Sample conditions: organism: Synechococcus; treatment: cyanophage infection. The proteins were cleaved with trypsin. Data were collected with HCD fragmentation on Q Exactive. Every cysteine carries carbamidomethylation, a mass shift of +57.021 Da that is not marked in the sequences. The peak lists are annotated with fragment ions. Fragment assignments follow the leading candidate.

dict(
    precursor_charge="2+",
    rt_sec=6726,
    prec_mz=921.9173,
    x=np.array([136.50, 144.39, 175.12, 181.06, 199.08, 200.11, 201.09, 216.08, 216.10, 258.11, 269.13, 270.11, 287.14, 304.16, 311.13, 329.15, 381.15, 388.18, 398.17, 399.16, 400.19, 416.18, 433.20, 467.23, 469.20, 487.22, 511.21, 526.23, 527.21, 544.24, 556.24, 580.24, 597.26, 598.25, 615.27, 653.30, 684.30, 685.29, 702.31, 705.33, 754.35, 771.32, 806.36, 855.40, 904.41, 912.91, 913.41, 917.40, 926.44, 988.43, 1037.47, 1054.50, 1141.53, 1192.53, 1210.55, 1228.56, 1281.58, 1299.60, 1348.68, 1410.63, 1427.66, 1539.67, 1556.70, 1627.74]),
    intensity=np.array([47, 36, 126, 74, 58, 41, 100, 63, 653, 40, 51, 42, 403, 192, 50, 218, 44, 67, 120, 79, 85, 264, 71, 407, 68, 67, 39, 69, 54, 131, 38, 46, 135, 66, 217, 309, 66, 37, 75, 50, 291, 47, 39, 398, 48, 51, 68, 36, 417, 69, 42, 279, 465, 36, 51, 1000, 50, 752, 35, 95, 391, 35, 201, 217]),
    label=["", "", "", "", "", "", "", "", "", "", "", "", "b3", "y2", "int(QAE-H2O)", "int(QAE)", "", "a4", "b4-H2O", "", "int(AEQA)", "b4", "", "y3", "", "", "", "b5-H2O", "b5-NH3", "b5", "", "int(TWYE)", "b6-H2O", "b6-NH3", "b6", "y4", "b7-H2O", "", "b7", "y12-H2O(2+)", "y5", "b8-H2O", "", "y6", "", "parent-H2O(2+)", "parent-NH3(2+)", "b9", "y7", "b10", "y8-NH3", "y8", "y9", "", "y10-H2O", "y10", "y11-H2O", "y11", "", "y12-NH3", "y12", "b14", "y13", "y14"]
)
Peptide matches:
#1 SQAEQASSQATTWYER 99%
Modifications: none | Elemental formula: C77H115N23O30 | Calculated monoisotopic mass: 1841.8180 Da | Mass error: +1.1 ppm | Cleavages seen: 13 of 15 | Observed mass: 1841.820 Da | Order taken from the database: S1-Q2, E15-R16